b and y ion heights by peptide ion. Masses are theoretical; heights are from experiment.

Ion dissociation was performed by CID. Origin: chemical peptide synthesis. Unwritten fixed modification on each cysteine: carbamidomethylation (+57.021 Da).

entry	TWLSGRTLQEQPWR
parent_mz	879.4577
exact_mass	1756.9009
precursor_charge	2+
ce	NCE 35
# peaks
288.134 = 12 b2
361.198 = 3 y2
401.218 = 5 b3
458.251 = 26 y3
478.751 = 1 y7^2
488.250 = 1 b4
545.272 = 1 b5
586.310 = 60 y4
607.325 = 4 y9^2
635.836 = 2 y10^2
650.836 = 3 b11^2
679.352 = 7 y11^2
699.362 = 5 b12^2
701.373 = 15 b6
715.352 = 15 y5
735.894 = 3 y12^2
792.402 = 4 b13^2
802.421 = 4 b7
828.934 = 5 y13^2
843.411 = 18 y6
915.505 = 8 b8
956.495 = 16 y7
1043.563 = 16 b9
1057.542 = 34 y8
1172.606 = 100 b10
1270.665 = 1 y10
1300.664 = 56 b11
1583.797 = 14 b13

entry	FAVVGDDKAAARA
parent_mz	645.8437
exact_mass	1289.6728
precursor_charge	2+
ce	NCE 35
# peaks
219.113 = 20 b2
246.156 = 2 y2
317.193 = 5 y3
318.181 = 24 b3
351.698 = 4 y7^2
388.230 = 11 y4
409.212 = 4 y8^2
416.714 = 2 b8^2
417.250 = 5 b4
437.723 = 13 y9^2
452.232 = 2 b9^2
459.267 = 19 y5
474.271 = 4 b5
487.751 = 61 b10^2
523.269 = 2 b11^2
536.791 = 67 y11^2
572.309 = 22 y12^2
587.362 = 30 y6
589.298 = 15 b6
601.320 = 49 b12^2
702.389 = 23 y7
704.325 = 6 b7
817.416 = 18 y8
832.420 = 4 b8
874.438 = 100 y9
903.457 = 6 b9
973.506 = 42 y10
974.494 = 18 b10
1045.531 = 3 b11
1072.575 = 9 y11
1143.612 = 1 y12

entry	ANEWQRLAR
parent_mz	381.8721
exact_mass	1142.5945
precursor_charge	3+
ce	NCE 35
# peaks
186.087 = 29 b2
246.156 = 8 y2
258.174 = 34 y4^2
315.130 = 9 b3
322.204 = 60 y5^2
359.240 = 12 y3
393.188 = 2 b6^2
415.243 = 39 y6^2
449.730 = 2 b7^2
479.764 = 100 y7^2
485.249 = 5 b8^2
501.209 = 3 b4
515.341 = 1 y4
536.786 = 37 y8^2
629.268 = 1 b5

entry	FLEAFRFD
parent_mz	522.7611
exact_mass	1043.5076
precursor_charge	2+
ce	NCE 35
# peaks
261.160 = 34 b2
281.113 = 6 y2
382.708 = 1 b6^2
390.202 = 14 b3
392.685 = 2 y6^2
437.214 = 9 y3
449.227 = 3 y7^2
456.242 = 27 b7^2
461.239 = 13 b4
584.283 = 24 y4
608.308 = 4 b5
655.320 = 35 y5
764.409 = 9 b6
784.362 = 100 y6
897.446 = 2 y7
911.477 = 3 b7

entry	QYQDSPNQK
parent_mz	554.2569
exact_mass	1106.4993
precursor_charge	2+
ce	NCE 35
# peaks
275.171 = 17 y2
292.129 = 13 b2
389.214 = 4 y3
408.696 = 17 y7^2
420.188 = 9 b3
486.267 = 100 y4
490.228 = 9 y8^2
535.215 = 9 b4
573.299 = 70 y5
622.247 = 9 b5
688.326 = 65 y6
816.385 = 30 y7

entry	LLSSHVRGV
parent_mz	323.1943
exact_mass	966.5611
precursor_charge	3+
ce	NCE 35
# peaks
227.175 = 12 b2
284.172 = 4 y5^2
371.204 = 100 y7^2
427.746 = 27 y8^2
430.277 = 1 y4

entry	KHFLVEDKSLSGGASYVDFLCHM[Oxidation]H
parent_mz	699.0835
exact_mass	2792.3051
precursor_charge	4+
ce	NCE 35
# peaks
266.161 = 3 b2
430.681 = 11 y6^2
440.171 = 5 y3
488.194 = 5 y7^2
499.277 = 8 b8^2
526.314 = 5 b4
537.728 = 3 y8^2
542.793 = 8 b9^2
599.335 = 13 b10^2
600.202 = 21 y4
606.984 = 5 b17^3
619.260 = 5 y9^2
625.382 = 11 b5
642.851 = 26 b11^2
645.327 = 5 b18^3
662.776 = 32 y10^2
671.362 = 13 b12^2
680.637 = 50 y18^3
713.286 = 8 y5
723.651 = 5 y19^3
726.805 = 5 y12^2
732.044 = 3 b20^3
735.391 = 5 b14^2
754.425 = 18 b6
755.316 = 26 y13^2
756.674 = 16 y20^3
778.907 = 8 b15^2
785.388 = 3 b21^3
794.368 = 13 y21^3
798.832 = 39 y14^2
831.074 = 8 b22^3
843.391 = 71 y22^3
855.374 = 16 y15^2
860.354 = 24 y6
869.452 = 13 b7
880.086 = 8 b23^3
889.077 = 100 y23^3
898.890 = 32 y16^2
909.973 = 8 b17^2
962.938 = 5 y17^2
967.486 = 24 b18^2
975.381 = 21 y7
997.547 = 5 b8
1041.021 = 8 b19^2
1074.450 = 5 y8
1097.563 = 3 b20^2
1191.049 = 5 y21^2

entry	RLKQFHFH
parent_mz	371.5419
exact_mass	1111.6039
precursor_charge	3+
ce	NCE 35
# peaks
156.077 = 34 y1
220.606 = 8 y3^2
263.677 = 10 b4^2
270.192 = 11 b2
294.140 = 16 y4^2
303.145 = 25 y2
337.211 = 9 b5^2
358.169 = 7 y5^2
398.287 = 48 b3
405.740 = 41 b6^2
422.217 = 2 y6^2
440.204 = 21 y3
479.275 = 100 b7^2
526.346 = 6 b4
587.273 = 22 y4
673.414 = 3 b5
715.331 = 1 y5
810.473 = 1 b6

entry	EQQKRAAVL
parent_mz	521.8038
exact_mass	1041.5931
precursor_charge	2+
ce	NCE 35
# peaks
231.170 = 10 y2
257.635 = 4 b4^2
258.108 = 8 b2
386.167 = 4 b3
393.253 = 10 y7^2
406.722 = 10 b7^2
456.257 = 100 b8^2
457.283 = 22 y8^2
529.346 = 25 y5
657.441 = 22 y6
670.363 = 10 b5
741.400 = 4 b6
785.499 = 22 y7
812.437 = 14 b7
911.506 = 2 b8

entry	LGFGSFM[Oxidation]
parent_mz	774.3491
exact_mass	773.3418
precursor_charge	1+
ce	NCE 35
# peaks
313.122 = 48 y2
318.181 = 3 b3
375.203 = 3 b4
400.154 = 18 y3
457.175 = 24 y4
462.235 = 19 b5
604.244 = 100 y5
609.303 = 63 b6
661.265 = 22 y6

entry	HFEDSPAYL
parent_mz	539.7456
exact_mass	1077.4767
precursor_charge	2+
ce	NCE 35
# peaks
295.165 = 9 y2
392.667 = 4 b7^2
463.255 = 6 y4
474.198 = 100 b8^2
616.236 = 8 b5
784.326 = 36 b7
947.389 = 18 b8

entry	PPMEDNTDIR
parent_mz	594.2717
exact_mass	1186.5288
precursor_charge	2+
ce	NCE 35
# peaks
175.119 = 2 y1
288.203 = 80 y2
455.196 = 2 b4
545.745 = 17 y9^2
570.223 = 6 b5
618.321 = 5 y5
733.348 = 3 y6
862.390 = 5 y7
900.340 = 100 b8
993.431 = 4 y8
1013.424 = 1 b9
1090.483 = 4 y9

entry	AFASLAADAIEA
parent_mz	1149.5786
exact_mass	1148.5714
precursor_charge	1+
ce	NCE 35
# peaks
490.266 = 2 b5
561.303 = 2 b6
589.283 = 2 y6
632.340 = 6 b7
660.320 = 4 y7
747.367 = 11 b8
773.404 = 4 y8
818.404 = 45 b9
860.436 = 18 y9
931.473 = 100 y10
1060.531 = 68 b11

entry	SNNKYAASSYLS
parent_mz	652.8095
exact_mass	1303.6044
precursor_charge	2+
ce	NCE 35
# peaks
202.082 = 2 b2
219.134 = 10 y2
316.125 = 1 b3
382.197 = 4 y3
444.220 = 19 b4
462.215 = 3 b9^2
469.229 = 11 y4
543.746 = 40 b10^2
552.272 = 2 y10^2
556.261 = 38 y5
600.288 = 100 b11^2
607.283 = 13 b5
609.293 = 6 y11^2
627.298 = 20 y6
678.321 = 33 b6
698.336 = 9 y7
749.358 = 63 b7
836.390 = 38 b8
861.399 = 11 y8
923.422 = 21 b9
989.494 = 3 y9
1086.485 = 59 b10
1103.537 = 5 y10